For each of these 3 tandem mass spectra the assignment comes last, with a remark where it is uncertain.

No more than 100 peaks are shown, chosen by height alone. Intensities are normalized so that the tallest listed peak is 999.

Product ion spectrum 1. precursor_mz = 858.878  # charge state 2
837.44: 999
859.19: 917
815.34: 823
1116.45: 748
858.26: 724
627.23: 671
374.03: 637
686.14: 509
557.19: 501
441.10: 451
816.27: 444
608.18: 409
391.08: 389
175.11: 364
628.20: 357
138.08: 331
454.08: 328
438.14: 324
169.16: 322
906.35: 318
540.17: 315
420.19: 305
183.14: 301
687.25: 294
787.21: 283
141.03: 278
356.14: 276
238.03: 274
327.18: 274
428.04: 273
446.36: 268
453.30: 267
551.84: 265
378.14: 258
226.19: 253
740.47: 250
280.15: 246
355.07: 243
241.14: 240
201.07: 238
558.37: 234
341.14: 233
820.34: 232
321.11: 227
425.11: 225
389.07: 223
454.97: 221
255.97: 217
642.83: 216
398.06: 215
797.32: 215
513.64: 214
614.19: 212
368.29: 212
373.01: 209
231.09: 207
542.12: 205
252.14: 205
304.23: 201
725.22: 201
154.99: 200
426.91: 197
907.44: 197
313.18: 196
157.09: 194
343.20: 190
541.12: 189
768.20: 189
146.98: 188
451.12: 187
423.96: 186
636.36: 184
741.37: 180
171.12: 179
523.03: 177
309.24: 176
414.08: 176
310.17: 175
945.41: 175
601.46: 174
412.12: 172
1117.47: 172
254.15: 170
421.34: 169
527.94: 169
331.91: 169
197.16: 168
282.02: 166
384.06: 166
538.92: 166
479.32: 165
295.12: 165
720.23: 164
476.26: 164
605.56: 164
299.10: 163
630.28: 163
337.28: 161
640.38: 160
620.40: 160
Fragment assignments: {"157.09": "y1-H2O", "175.11": "y1", "304.23": "y2", "374.03": "b3", "441.10": "y3", "540.17": "y4", "608.18": "y10^2", "627.23": "y5", "628.20": "y5 M+1", "740.47": "y6", "820.34": "y7-NH3", "837.44": "y7", "906.35": "y8-H3PO4", "907.44": "y8-H3PO4 M+1", "1116.45": "y10-H3PO4", "1117.47": "y9"}
Sequences that fit:
* [-17.0265]-QDM[+15.9949]QPLS[+79.9663]PISVHER picked at isotope +1 - 99%

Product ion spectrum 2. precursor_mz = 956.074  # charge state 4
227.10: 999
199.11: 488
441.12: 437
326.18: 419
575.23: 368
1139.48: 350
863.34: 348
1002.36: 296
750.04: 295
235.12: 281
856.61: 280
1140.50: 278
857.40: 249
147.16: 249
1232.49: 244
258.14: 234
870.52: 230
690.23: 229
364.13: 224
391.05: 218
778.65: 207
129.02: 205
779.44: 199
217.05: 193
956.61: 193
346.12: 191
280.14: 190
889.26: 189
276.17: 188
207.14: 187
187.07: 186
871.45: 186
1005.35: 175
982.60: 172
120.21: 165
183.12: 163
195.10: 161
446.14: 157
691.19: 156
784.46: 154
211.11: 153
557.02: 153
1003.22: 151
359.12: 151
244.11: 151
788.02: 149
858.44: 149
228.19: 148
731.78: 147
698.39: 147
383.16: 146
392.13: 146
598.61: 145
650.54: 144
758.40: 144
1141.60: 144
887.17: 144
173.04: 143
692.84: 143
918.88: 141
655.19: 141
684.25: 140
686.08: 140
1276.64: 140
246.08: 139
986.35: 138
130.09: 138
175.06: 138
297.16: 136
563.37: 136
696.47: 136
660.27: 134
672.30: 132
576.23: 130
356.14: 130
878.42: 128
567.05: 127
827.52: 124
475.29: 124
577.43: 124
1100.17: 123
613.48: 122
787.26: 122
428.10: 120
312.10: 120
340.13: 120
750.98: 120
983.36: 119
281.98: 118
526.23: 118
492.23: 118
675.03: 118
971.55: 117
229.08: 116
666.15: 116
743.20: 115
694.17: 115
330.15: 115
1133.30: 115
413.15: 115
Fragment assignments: no assignments
Sequences that fit: unassigned

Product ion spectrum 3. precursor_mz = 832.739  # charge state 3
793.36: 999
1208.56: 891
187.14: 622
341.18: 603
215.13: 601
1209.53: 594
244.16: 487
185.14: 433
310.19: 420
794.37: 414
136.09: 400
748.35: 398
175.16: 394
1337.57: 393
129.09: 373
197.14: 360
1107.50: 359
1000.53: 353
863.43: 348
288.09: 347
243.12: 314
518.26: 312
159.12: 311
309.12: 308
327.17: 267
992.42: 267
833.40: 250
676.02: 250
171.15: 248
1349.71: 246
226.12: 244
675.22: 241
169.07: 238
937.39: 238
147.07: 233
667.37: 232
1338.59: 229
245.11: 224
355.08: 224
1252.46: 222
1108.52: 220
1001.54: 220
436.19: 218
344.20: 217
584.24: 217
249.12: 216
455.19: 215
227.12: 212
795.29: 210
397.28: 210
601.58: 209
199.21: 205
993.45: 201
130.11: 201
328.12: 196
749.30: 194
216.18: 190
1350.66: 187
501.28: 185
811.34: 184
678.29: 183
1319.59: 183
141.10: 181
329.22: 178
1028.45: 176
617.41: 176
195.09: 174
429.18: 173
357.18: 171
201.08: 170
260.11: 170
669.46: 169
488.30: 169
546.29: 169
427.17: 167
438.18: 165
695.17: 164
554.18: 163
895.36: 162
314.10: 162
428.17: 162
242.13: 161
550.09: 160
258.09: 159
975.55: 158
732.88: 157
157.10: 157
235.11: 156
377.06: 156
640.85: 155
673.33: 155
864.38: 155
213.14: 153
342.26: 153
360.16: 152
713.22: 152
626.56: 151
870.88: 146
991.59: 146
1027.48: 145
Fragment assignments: {"129.09": "y1-H2O", "141.10": "a2", "147.07": "y1", "169.07": "b2", "226.12": "y2-H2O", "244.16": "y2", "341.18": "y3", "355.08": "b4", "455.19": "y4", "584.24": "y5", "675.22": "y13^2", "732.88": "y14^2", "811.34": "y7", "1027.48": "y9", "1252.46": "y12", "1349.71": "y13", "1350.66": "y13 M+1"}
Sequences that fit:
* [-17.0265]-QGSVPPLQNQDPPGASENLENPPK - 99%

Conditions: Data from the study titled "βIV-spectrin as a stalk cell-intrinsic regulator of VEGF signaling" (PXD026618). Species of origin: Mus musculus. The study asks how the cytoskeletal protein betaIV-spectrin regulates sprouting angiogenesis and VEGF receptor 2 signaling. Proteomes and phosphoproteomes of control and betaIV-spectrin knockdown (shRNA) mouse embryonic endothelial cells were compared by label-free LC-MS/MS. Run on Orbitrap Fusion Lumos. The fragment scans are low resolution (about ±0.5 m/z).